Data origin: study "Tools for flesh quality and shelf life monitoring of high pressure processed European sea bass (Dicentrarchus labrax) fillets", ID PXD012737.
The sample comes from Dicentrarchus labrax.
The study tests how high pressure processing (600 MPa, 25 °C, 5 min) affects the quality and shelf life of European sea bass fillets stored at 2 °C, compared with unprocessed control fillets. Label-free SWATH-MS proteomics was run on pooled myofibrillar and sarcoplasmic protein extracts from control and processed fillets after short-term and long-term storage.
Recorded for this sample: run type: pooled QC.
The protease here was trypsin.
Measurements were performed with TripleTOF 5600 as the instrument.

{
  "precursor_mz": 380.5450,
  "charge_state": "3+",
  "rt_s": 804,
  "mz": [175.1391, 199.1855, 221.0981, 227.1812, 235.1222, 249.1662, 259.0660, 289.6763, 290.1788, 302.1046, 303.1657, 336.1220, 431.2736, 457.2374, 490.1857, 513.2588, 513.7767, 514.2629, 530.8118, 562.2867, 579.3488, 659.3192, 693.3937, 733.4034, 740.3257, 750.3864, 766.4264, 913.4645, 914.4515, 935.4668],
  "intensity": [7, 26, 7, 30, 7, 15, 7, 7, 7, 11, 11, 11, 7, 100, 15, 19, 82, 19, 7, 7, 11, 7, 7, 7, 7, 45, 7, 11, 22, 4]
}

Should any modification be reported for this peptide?
No reportable modification.

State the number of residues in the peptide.
9 residues long.

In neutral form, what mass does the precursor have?
A neutral mass of 1138.613 Da follows from (m/z − 1.00728) × 3.

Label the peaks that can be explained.
431.2736 y3 +KQR, 289.6763 y4^2 +F, 750.3864 y6 +GD, 913.4645 y7 +Y, 457.2374 y7^2, 513.7767 y8^2 +L, 227.1812 b2 +IL, 562.2867 b5 +YGD, 199.1855 a2, 336.1220 internal YGD

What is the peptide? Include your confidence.
ILYGDFKQR (almost certain, 99%)

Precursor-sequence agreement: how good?
Since the calculated m/z is 380.5451, the error works out to -0.3 ppm.

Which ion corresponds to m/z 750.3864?
The signal at m/z 750.3864 is annotated y6: the last 6 residues (GDFKQR), charge 1+.

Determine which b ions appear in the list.
b2 and b5.

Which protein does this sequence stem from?
Myosin-7 (LOC127361460, A0A8C4E307), residues 709 to 717; number of other genes with the same peptide: 10.